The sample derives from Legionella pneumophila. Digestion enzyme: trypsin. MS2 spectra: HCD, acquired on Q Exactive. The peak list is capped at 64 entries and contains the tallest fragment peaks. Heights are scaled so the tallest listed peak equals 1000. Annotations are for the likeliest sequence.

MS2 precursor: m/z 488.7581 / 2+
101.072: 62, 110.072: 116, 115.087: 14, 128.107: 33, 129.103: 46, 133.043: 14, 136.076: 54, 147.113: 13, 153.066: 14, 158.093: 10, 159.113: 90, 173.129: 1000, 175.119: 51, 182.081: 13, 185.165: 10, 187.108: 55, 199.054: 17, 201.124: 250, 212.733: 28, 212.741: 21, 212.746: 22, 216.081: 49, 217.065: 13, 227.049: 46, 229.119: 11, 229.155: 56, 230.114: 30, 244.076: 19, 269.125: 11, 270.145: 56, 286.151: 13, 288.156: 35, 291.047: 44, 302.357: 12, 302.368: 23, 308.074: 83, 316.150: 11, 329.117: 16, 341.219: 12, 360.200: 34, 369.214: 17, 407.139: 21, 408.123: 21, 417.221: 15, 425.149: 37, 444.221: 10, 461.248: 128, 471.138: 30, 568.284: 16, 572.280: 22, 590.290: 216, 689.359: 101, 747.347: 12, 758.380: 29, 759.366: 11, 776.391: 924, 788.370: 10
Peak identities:
101.072,immonium Q
158.093,y1-NH3
159.113,internal VS-CO
173.129,a2
175.119,y1
187.108,internal VS
201.124,b2
229.119,internal VE
270.145,b3-H2O
286.151,y2-NH3
288.156,b3
316.150,internal SVE
360.200,y3
369.214,b4-H2O
444.221,y4-NH3
461.248,y4
572.280,y5-H2O
590.290,y5
689.359,y6
758.380,y7-H2O
759.366,y7-NH3
776.391,y7
Likeliest peptide: TVSVETGQR (0.99)
Mods: none | Theoretical neutral mass: 975.4985 Da | Bonds covered: 6 of 8 | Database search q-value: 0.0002 | Termini: one end was not made by the enzyme | Order not fixed by the main ion series: T1-V2, G7-Q8